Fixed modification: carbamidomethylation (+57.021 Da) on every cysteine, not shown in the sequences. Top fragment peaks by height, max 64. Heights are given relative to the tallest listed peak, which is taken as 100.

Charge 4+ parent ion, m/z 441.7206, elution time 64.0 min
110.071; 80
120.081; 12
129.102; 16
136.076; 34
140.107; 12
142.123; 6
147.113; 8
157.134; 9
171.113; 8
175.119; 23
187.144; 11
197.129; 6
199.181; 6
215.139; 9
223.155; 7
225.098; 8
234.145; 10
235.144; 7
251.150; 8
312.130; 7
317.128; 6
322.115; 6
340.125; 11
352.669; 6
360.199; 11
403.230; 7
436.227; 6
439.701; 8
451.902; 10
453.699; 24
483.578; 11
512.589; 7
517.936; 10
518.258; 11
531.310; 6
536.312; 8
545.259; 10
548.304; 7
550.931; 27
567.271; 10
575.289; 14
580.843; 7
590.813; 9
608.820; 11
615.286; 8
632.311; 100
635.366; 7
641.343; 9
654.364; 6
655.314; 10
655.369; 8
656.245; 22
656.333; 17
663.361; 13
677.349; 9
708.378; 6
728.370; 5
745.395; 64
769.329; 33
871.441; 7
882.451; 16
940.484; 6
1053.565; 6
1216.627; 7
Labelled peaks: 110.071 (imm(H)), 171.113 (int. LG), 175.119 (y1), 223.155 (int. LH-CO), 225.098 (int. SH), 251.150 (int. LH), 317.128 (int. MNA), 322.115 (int. N[Deamidated]SH-H2O), 340.125 (int. N[Deamidated]SH), 360.199 (y3), 436.227 (int. NALH), 483.578 (y13+++), 512.589 (y14+++), 550.931 (y15+++), 575.289 (y5), 590.813 (y11++), 615.286 (y6-NH3), 632.311 (y6), 656.333 (y12++), 728.370 (y7-NH3), 745.395 (y7), 769.329 (b7), 882.451 (y8)
Matches:
- LN[Deamidated]SHMNALHLGSQANR, 95%
Molecular formula: C72H118N26O24S
Calculated monoisotopic mass: 1762.8533 Da
Mass error: -0.0 ppm
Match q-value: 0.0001
Observed mass: 1762.853 Da
Stretches of unproven order: N6-A7, S12-Q13, A14-N15

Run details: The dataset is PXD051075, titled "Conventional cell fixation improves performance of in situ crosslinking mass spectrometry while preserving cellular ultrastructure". Species listed for the study: Escherichia coli and Homo sapiens. Conditions of this sample: strain: A549; material: cells; treatment: 4% formaldehyde fixation; dose: 1 mM labeling reagent; time: 30 min labeling; medium: Ham's F-12K with 10% FBS. Cleaved with trypsin. The instrument in this experiment was Orbitrap Eclipse; ions were fragmented by HCD.